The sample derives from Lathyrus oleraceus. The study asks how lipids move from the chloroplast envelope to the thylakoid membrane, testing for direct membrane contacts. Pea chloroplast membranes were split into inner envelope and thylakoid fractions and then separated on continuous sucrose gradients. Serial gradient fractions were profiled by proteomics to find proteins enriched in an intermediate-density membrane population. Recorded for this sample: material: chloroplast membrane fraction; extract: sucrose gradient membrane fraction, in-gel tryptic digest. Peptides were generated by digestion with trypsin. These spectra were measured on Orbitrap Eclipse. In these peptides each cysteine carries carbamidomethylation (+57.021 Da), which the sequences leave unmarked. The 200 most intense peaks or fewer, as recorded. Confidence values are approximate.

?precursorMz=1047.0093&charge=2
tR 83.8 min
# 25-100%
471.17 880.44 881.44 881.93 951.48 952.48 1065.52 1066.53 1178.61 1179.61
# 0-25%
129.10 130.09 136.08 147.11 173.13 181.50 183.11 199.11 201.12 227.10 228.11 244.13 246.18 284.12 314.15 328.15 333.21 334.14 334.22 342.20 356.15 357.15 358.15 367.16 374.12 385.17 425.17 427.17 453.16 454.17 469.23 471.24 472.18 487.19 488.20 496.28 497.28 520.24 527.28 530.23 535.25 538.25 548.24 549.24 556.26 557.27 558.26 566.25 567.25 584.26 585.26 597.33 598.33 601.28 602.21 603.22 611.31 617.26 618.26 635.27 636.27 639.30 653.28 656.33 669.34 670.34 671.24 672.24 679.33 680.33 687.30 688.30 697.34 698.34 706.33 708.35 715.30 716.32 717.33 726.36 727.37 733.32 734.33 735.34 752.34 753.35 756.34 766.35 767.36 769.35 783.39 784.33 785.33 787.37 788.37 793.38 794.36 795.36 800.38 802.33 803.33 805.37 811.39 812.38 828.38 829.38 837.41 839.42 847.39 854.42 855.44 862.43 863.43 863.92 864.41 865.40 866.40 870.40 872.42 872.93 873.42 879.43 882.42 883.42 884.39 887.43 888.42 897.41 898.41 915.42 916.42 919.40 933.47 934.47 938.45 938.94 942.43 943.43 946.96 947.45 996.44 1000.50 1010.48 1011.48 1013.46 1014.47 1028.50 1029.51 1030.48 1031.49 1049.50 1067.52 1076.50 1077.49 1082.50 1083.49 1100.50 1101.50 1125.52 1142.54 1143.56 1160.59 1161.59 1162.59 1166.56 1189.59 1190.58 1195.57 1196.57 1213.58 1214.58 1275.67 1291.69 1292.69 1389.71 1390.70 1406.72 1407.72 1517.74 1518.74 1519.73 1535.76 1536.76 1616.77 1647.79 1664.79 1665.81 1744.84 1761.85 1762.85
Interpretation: ISMPEEDLLNAPGETYSVK - 99%
Modifications: none
Calculated mass: 2092.0034 Da
Error: +0.3 ppm
Cleavages seen: 17 of 18
Neutral mass: 2092.004 Da
Order not fixed by the main ion series: I1-S2
Assignments:
129.10  y(1)-H2O+
130.09  y(1)-NH3+
136.08  imm(Y)
147.11  y(1)+
173.13  a(2)+
183.11  b(2)-H2O+
199.11  internal PE-CO
201.12  b(2)+
227.10  internal PE
228.11  internal PE iso1
246.18  y(2)+
284.12  internal PGE
314.15  b(3)-H2O+
333.21  y(3)+
334.22  y(3)+ iso1
342.20  internal DLL
356.15  internal PEE
357.15  internal PEE iso1
385.17  internal PGET
471.17  internal PEED
472.18  internal PEED iso1
496.28  y(4)+
497.28  y(4)+ iso1
548.24  internal PGETY
549.24  internal PGETY iso1
558.26  b(5)+
584.26  internal PEEDL
585.26  internal PEEDL iso1
597.33  y(5)+
598.33  y(5)+ iso1
635.27  internal PGETYS
636.27  internal PGETYS iso1
687.30  b(6)+
688.30  b(6)+ iso1
697.34  internal PEEDLL
698.34  internal PEEDLL iso1
708.35  y(6)-H2O+
726.36  y(6)+
727.37  y(6)+ iso1
783.39  y(7)+
802.33  b(7)+
803.33  b(7)+ iso1
862.43  y(8)-H2O+
863.43  y(8)-H2O+ iso1
872.42  y(16)-H2O++
880.44  y(8)+
881.44  y(8)+ iso1
915.42  b(8)+
916.42  b(8)+ iso1
933.47  y(9)-H2O+
934.47  y(9)-H2O+ iso1
946.96  y(17)++
951.48  y(9)+
952.48  y(9)+ iso1
1010.48  b(9)-H2O+
1028.50  b(9)+
1065.52  y(10)+
1066.53  y(10)+ iso1
1067.52  y(10)+ iso2
1125.52  b(10)-NH3+
1142.54  b(10)+
1160.59  y(11)-H2O+
1161.59  y(11)-NH3+
1162.59  y(11)-NH3+ iso1
1178.61  y(11)+
1179.61  y(11)+ iso1
1195.57  b(11)-H2O+
1196.57  b(11)-H2O+ iso1
1213.58  b(11)+
1214.58  b(11)+ iso1
1291.69  y(12)+
1406.72  y(13)+
1517.74  y(14)-H2O+
1518.74  y(14)-NH3+
1535.76  y(14)+
1647.79  y(15)-NH3+
1664.79  y(15)+
1744.84  y(16)-NH3+
1761.85  y(16)+